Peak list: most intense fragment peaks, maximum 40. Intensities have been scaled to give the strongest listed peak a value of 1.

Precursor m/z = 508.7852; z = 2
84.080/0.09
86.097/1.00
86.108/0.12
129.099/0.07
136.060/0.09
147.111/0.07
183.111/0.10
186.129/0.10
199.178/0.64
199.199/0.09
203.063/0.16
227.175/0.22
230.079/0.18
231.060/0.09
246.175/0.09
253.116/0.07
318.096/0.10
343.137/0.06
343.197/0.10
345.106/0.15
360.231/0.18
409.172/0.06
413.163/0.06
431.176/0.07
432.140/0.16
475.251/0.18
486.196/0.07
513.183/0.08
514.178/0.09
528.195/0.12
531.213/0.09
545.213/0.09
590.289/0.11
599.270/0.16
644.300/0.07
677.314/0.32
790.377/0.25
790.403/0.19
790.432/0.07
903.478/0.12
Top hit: IILSDDNVK - 0.99
Precursor mass error: +0.9 ppm
Bond coverage: 6 of 8
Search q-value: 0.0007
Protein match: Succinate--CoA ligase [ADP-forming] subunit beta (sucC, A6T6F6)
Taxon: Klebsiella pneumoniae
Measured neutral mass: 1015.556 Da
Residues whose order the peaks leave open: D6-V8
Assignments:
84.080/0.09 imm(K-NH3)
86.097/1.00 imm(L/I)
86.108/0.12 unknown
129.099/0.07 unknown
136.060/0.09 unknown
147.111/0.07 y1
183.111/0.10 unknown
186.129/0.10 unknown
199.178/0.64 a2
199.199/0.09 unknown
203.063/0.16 unknown
227.175/0.22 b2
230.079/0.18 int. DN
231.060/0.09 int. DD
246.175/0.09 unknown
253.116/0.07 unknown
318.096/0.10 int. SDD
343.137/0.06 unknown
343.197/0.10 y3-NH3
345.106/0.15 int. DDN
360.231/0.18 unknown
409.172/0.06 unknown
413.163/0.06 unknown
431.176/0.07 int. LSDD
432.140/0.16 unknown
475.251/0.18 y4
486.196/0.07 unknown
513.183/0.08 unknown
514.178/0.09 unknown
528.195/0.12 unknown
531.213/0.09 unknown
545.213/0.09 unknown
590.289/0.11 y5
599.270/0.16 unknown
644.300/0.07 unknown
677.314/0.32 y6
790.377/0.25 unknown
790.403/0.19 y7
790.432/0.07 unknown
903.478/0.12 y8

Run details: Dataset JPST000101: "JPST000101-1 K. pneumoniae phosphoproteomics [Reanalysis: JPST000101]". Taxonomy: Klebsiella pneumoniae. Experimental condition: extract: phosphopeptide enrichment. The protease here was trypsin. Instrument for these spectra: TripleTOF 5600.